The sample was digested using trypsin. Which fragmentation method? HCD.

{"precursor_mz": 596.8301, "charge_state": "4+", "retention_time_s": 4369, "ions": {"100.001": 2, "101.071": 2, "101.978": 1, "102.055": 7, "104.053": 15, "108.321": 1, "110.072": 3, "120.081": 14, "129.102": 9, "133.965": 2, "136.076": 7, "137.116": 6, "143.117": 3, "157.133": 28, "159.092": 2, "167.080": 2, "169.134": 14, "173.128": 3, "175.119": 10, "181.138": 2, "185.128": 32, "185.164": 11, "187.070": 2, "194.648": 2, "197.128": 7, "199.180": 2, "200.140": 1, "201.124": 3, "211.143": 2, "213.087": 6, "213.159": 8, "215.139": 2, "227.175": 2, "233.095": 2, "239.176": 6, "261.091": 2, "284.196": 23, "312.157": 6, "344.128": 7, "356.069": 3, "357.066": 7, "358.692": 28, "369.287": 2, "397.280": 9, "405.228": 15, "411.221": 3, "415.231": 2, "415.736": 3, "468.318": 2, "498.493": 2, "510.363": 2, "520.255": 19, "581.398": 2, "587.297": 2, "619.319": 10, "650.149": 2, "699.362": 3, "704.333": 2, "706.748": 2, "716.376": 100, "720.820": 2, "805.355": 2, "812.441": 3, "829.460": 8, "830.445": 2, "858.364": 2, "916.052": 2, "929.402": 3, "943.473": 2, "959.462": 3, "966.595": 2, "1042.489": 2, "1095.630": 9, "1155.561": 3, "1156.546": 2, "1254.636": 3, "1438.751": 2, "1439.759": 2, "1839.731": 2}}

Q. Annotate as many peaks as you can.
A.
| m/z | ion |
|---|---|
| 102.055 | imm. E |
| 104.053 | imm. M |
| 157.133 | a2 |
| 169.134 | int PV-CO |
| 173.128 | int TV-CO |
| 175.119 | y1 |
| 185.128 | b2 |
| 185.164 | int LV-CO |
| 197.128 | int PV |
| 199.180 | int IL-CO |
| 200.140 | int AK |
| 201.124 | int TV |
| 211.143 | int IP |
| 213.159 | int LV |
| 227.175 | int IL |
| 233.095 | int EM-CO |
| 261.091 | int EM |
| 284.196 | b3 |
| 312.157 | int PVD |
| 358.692 | y6²⁺ |
| 369.287 | a4 |
| 397.280 | b4 |
| 405.228 | y3 |
| 411.221 | int PVDV |
| 415.231 | y7²⁺ |
| 510.363 | b5 |
| 520.255 | y4 |
| 581.398 | b6 |
| 619.319 | y5 |
| 716.376 | y6 |
| 812.441 | y7-NH3 |
| 829.460 | y7 |
| 966.595 | b10 |
| 1095.630 | b11 |
| 1438.751 | b14-H2O |
| 1439.759 | b14-NH3 |

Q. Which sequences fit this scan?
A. ALVILAKGAEEMETVIPVDVMR
Estimated confidence: 0.99
Lower-ranked matches: n/a

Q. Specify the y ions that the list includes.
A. y1, y3, y4, y5, y6 and y7.

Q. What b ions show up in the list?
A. b2, b3, b4, b5, b6, b10 and b11.

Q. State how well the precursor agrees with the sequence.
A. Against the calculated m/z of 596.8286, the error is +2.4 ppm.